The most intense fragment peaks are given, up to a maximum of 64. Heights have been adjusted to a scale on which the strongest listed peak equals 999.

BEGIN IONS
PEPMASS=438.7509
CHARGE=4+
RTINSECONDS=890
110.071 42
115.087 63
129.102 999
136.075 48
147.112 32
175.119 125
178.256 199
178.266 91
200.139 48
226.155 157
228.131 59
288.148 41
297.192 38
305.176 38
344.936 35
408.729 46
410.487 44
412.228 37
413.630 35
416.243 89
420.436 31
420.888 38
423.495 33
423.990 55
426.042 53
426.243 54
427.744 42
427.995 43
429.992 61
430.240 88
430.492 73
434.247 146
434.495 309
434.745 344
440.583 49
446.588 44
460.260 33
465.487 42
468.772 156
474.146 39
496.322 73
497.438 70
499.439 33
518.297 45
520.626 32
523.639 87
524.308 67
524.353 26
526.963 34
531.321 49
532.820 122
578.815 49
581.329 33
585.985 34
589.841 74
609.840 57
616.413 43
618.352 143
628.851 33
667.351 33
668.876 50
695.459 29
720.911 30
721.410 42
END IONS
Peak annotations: y1+ +R at 175.12, y5+ at 667.35, y6++ +R at 412.23, y7++ +I at 468.77, y8++ +K at 532.82, y9++ +N at 589.84, y10++ +G at 618.35, y11++ +T at 668.88, b2+ +RM at 288.15, b3+ +K at 416.24, b7++ at 408.73, y7-NH3++ at 460.26, y8-NH3++ at 524.31, y9-NH3++ at 581.33, y10-NH3++ at 609.84, parent-H2O++++ at 434.25, parent-NH3++++ at 434.50, Y immonium at 136.08, parent-NH3++++ 13C at 434.75
Match: RMKTGNKIRYNSKR
Conf.: 0.99
Elemental formula: C73H130N28O20S; Share of listed intensity explained: 37%; Bonds covered: 9 of 13; Precursor neutral mass: 1750.974 Da; Order not fixed by the main ion series: R1-M2, Y10-K13

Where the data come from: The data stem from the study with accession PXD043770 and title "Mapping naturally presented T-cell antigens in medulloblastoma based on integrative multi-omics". The biological source of the sample is Homo sapiens. Sample conditions: material: brain tumor tissue; clinical group: medulloblastoma; extract: HLA class II immunoprecipitation (Tü39 and L243). Was there a digestion step? No, the peptides were measured without protease treatment. The fragmentation method was HCD, and the measurements were made on Orbitrap Fusion Lumos.